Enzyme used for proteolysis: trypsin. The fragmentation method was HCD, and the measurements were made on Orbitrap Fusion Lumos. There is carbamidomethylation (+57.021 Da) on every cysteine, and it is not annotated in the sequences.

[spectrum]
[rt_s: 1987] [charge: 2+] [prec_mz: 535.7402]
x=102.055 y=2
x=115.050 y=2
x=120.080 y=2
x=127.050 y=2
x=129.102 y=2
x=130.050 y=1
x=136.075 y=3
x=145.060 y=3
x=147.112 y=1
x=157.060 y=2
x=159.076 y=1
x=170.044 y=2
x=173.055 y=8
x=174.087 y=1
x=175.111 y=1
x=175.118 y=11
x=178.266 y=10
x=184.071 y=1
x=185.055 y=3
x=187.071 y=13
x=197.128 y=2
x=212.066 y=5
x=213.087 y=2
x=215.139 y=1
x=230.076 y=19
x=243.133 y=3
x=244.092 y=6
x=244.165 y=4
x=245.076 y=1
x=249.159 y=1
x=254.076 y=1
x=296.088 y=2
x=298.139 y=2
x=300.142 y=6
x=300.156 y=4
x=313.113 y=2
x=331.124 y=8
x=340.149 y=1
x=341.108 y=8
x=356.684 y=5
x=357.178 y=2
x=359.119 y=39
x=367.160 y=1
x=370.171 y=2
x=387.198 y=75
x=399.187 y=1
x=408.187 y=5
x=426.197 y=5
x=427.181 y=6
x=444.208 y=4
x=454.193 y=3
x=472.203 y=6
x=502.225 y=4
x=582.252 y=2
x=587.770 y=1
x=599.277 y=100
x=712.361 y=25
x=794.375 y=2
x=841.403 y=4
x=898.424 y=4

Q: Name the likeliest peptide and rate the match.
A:
  DGGELPDPDR (confident, 99%)

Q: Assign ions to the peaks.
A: 599.277 [y5+], 387.198 [y3+], 359.119 [b4+], 712.361 [y6+], 230.076 [b3+], 187.071 [internal-GE], 175.118 [y1+], 341.108 [b4-H2O+], 331.124 [a4+], 173.055 [b2+], 472.203 [b5+], 300.142 [y5++], 244.092 [internal-GGE], 212.066 [b3-H2O+], 356.684 [y6++], 444.208 [a5+], 841.403 [y7+], 502.225 [y4+], 300.156 [internal-GEL], 898.424 [y8+], 145.060 [a2+], 243.133 [internal-EL], 454.193 [b5-H2O+], 102.055 [immonium E], 370.171 [y3-NH3+], 357.178 [internal-GGEL], 115.050 [internal-GG], 582.252 [y5-NH3+], 213.087 [internal-PD], 159.076 [internal-GE-CO], 215.139 [internal-EL-CO]

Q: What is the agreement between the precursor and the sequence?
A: The error is -1.7 ppm relative to the theoretical m/z of 535.7411.

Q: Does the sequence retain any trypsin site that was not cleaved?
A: No.

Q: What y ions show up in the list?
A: y1, y3, y4, y5, y6, y7 and y8.